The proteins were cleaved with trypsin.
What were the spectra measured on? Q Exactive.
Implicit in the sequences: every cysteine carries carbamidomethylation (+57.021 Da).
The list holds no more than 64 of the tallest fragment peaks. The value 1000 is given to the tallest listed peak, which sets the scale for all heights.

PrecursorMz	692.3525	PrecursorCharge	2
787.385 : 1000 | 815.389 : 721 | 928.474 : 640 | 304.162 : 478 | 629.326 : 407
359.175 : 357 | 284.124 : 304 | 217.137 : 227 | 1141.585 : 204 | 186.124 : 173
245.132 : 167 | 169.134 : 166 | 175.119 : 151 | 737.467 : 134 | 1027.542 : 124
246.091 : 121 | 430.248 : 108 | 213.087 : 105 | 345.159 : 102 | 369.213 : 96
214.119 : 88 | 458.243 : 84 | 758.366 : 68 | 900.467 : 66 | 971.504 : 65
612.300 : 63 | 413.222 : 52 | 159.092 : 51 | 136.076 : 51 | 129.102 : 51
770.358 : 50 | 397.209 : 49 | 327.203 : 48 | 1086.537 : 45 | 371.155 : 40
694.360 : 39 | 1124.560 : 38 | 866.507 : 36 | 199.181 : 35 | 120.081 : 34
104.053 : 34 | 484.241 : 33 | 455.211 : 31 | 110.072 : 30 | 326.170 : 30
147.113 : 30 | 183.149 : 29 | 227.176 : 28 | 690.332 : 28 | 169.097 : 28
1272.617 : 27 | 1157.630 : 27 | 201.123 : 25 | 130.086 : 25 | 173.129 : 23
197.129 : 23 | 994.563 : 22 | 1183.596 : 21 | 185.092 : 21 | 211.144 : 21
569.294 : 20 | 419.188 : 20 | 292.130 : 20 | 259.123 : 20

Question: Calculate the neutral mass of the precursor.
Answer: In daltons, 1382.690, from (m/z − 1.00728) × 2.

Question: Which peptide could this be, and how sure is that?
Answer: LSPDAIPGNWASR
ID confidence: very high

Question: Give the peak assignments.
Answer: {"y1": 175.119, "y6": 690.332, "y7": 787.385, "y8": 900.467, "y9": 971.504, "y10": 1086.537, "y11": 1183.596, "b2": 201.123, "b5": 484.241, "y7-NH3": 770.358, "a2": 173.129, "internal PDA": 284.124, "internal SPDA": 371.155, "internal PDAI": 397.209, "imm W": 159.092}

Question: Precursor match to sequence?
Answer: Compared with the calculated m/z (692.3544), the error amounts to -2.8 ppm.

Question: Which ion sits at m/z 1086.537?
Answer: m/z 1086.537 is due to y10, that is, the last 10 residues (DAIPGNWASR), charge 1+.

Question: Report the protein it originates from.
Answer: Fatty acid synthase (FASN, A0AC11CTH7), residues 1596 to 1608 (shared; other genes: 1).

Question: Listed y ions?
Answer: y1, y6, y7, y8, y9, y10 and y11.